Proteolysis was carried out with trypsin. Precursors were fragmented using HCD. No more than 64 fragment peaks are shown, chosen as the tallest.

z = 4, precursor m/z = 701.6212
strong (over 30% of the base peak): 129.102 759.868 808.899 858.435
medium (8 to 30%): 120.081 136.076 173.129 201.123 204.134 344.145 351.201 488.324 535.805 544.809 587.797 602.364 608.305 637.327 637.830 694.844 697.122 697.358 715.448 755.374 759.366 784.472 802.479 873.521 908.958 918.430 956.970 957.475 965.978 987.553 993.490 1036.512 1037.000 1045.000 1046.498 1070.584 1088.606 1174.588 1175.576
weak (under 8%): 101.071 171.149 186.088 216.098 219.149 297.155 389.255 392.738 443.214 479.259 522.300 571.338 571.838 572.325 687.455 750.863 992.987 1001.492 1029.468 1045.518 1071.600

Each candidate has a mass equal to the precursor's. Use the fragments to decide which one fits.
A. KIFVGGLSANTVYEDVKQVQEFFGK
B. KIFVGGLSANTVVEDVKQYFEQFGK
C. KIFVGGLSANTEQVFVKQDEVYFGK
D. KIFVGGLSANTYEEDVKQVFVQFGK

It's B: KIFVGGLSANTVVEDVKQYFEQFGK.

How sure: 99%
Annotation:
y2: 204.134
y3: 351.201
y4: 479.259
y5: 608.305
y6: 755.374
y7: 918.430
y8: 1046.498
y9: 1174.588
y9^2: 587.797
y10^2: 637.327
y11^2: 694.844
y12^2: 759.366
y13^2: 808.899
y14^2: 858.435
y15^2: 908.958
y16^2: 965.978
y17^2: 1001.492
b3: 389.255
b4: 488.324
b6: 602.364
b7: 715.448
b8: 802.479
b9: 873.521
b10: 987.553
b11: 1088.606
b11^2: 544.809
y1-H2O: 129.102
y8-NH3: 1029.468
y16-H2O^2: 956.970
y16-NH3^2: 957.475
y17-NH3^2: 992.987
y18-NH3^2: 1036.512
b8-H2O: 784.472
b8-H2O^2: 392.738
b11-H2O: 1070.584
b11-H2O^2: 535.805
a7: 687.455
precursor-H2O^4: 697.122
precursor-NH3^4: 697.358
internal LS-CO: 173.129
internal AN: 186.088
internal LS: 201.123
internal NT: 216.098
internal VED: 344.145
internal VVED: 443.214
imm(Q): 101.071
imm(F): 120.081
imm(Y): 136.076
y10^2+i: 637.830
y12^2+i: 759.868
y17-NH3^2+i: 993.490